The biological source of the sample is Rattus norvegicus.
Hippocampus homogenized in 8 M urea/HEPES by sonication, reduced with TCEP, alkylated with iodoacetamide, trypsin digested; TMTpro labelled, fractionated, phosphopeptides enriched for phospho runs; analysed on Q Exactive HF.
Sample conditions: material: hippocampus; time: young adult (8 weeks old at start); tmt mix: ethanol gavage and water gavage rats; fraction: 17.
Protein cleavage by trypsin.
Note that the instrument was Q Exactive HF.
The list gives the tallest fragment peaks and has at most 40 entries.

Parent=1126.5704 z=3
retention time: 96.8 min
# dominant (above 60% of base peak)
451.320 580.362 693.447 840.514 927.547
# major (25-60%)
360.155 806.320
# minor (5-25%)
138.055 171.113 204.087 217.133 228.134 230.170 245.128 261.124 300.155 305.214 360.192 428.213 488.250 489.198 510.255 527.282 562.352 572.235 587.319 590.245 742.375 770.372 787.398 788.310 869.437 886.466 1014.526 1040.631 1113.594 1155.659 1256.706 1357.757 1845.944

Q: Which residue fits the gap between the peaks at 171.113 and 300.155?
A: For a gap of 129.042, the match is glutamate (E), with residue mass 129.043.

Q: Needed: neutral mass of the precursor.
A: That works out to 3376.689 Da: (m/z − 1.00728) × 3.

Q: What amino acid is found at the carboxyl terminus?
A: It is lysine (K).

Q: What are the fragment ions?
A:
b2 171.11
internal PF-CO 217.13
internal LN 228.13
internal PF 245.13
internal PY 261.12
b3 300.16
cleaved tag 305.21
internal PFD 360.16
internal PYV 360.19
internal AELN 428.21
y1 451.32
internal LNPY 488.25
internal PFDE 489.20
b5-NH3 510.26
b5 527.28
y2-H2O 562.35
y2 580.36
internal PYVQV 587.32
internal PFDET 590.25
y3 693.45
b7-NH3 770.37
b7 787.40
y4 840.51
b8-NH3 869.44
b8 886.47
y5 927.55
b9 1014.53
y6 1040.63
b10 1113.59
y7 1155.66
y8 1256.71
y9 1357.76
y13 1845.94

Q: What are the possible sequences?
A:
- VAELNPYVQVSSSSAPFDETTDLSFLEK[+304.2071] (confidence 99%)

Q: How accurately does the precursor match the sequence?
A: The expected m/z is 1126.5702, making the error +0.2 ppm.

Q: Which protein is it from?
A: Ubiquitin-like modifier activating enzyme 6 (Uba6, A0ABK0LTY5), residues 390 to 417.

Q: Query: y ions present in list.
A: y1, y2, y3, y4, y5, y6, y7, y8, y9 and y13.